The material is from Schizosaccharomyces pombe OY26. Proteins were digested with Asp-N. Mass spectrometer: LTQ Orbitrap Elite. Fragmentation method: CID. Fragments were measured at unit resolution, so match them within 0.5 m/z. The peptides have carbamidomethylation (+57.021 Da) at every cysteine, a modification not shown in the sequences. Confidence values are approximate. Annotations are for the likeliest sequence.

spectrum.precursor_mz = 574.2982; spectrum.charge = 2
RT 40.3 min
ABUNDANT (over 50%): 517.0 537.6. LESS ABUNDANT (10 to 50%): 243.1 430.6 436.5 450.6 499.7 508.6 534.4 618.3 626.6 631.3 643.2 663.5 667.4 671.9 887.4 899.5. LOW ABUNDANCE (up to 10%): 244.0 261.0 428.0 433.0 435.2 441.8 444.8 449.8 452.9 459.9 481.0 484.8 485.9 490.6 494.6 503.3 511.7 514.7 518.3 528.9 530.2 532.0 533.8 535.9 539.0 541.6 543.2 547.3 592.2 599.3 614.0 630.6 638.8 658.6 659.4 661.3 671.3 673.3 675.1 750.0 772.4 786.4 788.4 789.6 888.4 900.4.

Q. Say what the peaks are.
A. {"261.0": "y2 +QN", "530.2": "y5 +GLV", "517.0": "y9^2", "618.3": "b5", "788.4": "b7 +GL", "887.4": "b8 +V", "508.6": "b9^2 +Q", "243.1": "y2-H2O", "789.6": "b7 isotope", "888.4": "b8 isotope"}

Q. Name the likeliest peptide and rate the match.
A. DMRSKGLVQN
Assignment confidence: 99%

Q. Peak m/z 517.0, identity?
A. The peak at m/z 517.0 is the ion y9^2, which here means the last 9 residues (MRSKGLVQN), charge 2+.

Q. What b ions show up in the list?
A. b5, b7, b8 and b9.

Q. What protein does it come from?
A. Fatty acid synthase subunit beta (fas1, Q9UUG0), residues 1811 to 1820.